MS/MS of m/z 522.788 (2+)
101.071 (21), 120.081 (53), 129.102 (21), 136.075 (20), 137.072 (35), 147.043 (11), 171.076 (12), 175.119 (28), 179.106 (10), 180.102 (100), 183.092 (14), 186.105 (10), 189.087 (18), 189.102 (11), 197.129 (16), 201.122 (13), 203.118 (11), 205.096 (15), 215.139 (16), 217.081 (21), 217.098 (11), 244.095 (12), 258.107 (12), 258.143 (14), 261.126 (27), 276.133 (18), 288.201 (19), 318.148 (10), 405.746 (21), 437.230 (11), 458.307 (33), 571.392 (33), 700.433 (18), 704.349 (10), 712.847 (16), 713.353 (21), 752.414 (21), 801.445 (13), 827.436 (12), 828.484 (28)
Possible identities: {"TDQELAVLR": "secure, 99%"}
Molecular formula: C44H77N13O16
Calculated monoisotopic mass: 1043.5611 Da
Precursor neutral mass: 1043.561 Da
Peak labels:
101.071 21 immonium Q
120.081 53 ?
129.102 21 ?
136.075 20 ?
137.072 35 ?
147.043 11 ?
171.076 12 ?
175.119 28 y1
179.106 10 ?
180.102 100 ?
183.092 14 ?
186.105 10 ?
189.087 18 a2
189.102 11 ?
197.129 16 ?
201.122 13 ?
203.118 11 ?
205.096 15 ?
215.139 16 ?
217.081 21 b2
217.098 11 ?
244.095 12 ?
258.107 12 ?
258.143 14 ?
261.126 27 ?
276.133 18 ?
288.201 19 y2
318.148 10 ?
405.746 21 y7-H2O^2+
437.230 11 ?
458.307 33 y4
571.392 33 y5
700.433 18 y6
704.349 10 ?
712.847 16 ?
713.353 21 ?
752.414 21 ?
801.445 13 ?
827.436 12 ?
828.484 28 y7

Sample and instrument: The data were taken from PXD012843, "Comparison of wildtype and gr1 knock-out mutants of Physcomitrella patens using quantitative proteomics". Sampled organism(s): Physcomitrium patens. Sample details: material: protonema; treatment: low light; mixed genotypes: wild type background (plastid roGFP2 sensor line) and gr1 knockout. Enzyme: trypsin. The spectra come from Q Exactive, and fragmentation was by HCD.